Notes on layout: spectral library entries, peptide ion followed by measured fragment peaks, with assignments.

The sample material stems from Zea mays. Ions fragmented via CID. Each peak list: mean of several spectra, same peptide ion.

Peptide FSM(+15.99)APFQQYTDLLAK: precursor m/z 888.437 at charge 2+
316.087 [13]
331.226 [22] y3
382.136 [37] b3
425.177 [29] a4
444.307 [15] y4
453.172 [100] b4
532.208 [8] b5-H2O
550.227 [29] b5
610.264 [6]
660.378 [29] y6
662.336 [45] y11++
687.807 [20]
697.860 [27] y12++
739.388 [12]
756.374 [17]
766.350 [96]
766.433 [11]
771.879 [34]
783.392 [10]
806.367 [6] y14-NH3++
814.886 [24] y14++
815.395 [27] y14++ M+1
823.445 [44] y7
825.342 [23] b7
856.421 [47] prec-CH4SO++
868.381 [9]
870.951 [11]
873.512 [7]
879.431 [47] prec-H2O++
879.912 [55] prec-NH3++
880.882 [16]
890.894 [17]
891.410 [16]
892.430 [23]
951.505 [40] y8
975.521 [7]
981.516 [9]
994.410 [14]
998.615 [11]
1026.495 [11]
1052.462 [12] b9-CH4SO
1079.560 [38] y9
1228.598 [21]
1323.678 [68] y11
Assignment confidence: 0.99

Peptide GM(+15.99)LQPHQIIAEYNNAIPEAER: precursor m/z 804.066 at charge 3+
446.199 [4] b4
553.287 [6] b10++
588.777 [4] y10++
601.284 [100] y5
617.807 [10] b11++
685.341 [3]
699.338 [6] b12++
714.368 [32] y6
756.359 [7] b13++
785.404 [21] y7
793.037 [3]
798.380 [11] prec-NH3+++
813.379 [10] b14++
840.386 [10] b15-NH3++
848.897 [28] b15++
882.932 [4]
891.442 [3]
896.926 [7] b16-NH3++
899.445 [14] y8
905.440 [15] b16++
921.449 [6] b8
982.985 [3] y17++
996.461 [3] y9-NH3
1013.488 [11] y9
1034.531 [7] b9
1105.564 [5] b10
1176.549 [4] y10
1234.611 [6] b11
Assignment confidence: 0.99